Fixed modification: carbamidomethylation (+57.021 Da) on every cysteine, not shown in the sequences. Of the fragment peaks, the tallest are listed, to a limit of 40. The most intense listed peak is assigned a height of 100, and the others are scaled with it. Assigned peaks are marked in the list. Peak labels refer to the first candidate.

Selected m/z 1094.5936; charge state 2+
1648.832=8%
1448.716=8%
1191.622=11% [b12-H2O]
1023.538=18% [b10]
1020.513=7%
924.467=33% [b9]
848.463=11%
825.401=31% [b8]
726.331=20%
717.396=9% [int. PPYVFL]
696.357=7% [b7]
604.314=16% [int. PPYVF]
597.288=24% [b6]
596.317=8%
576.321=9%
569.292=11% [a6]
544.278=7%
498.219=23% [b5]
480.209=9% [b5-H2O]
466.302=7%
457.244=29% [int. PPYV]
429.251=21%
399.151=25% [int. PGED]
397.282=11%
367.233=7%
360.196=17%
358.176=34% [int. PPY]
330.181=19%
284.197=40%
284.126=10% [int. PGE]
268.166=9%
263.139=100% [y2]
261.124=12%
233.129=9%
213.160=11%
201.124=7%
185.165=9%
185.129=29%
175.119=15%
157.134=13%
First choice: VPGEDVVEVVVSPPYVFLPF
Certainty: 0.90
Elemental formula: C107H158N20O29 | Cleavages seen: 7 of 19 | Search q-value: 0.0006 | Measured neutral mass: 2187.173 Da | Specificity: one end was not made by the enzyme | Residues the ladder does not order: V1-D5, V11-L18, P19-F20

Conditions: Digestion: trypsin. Fragmentation was done with HCD.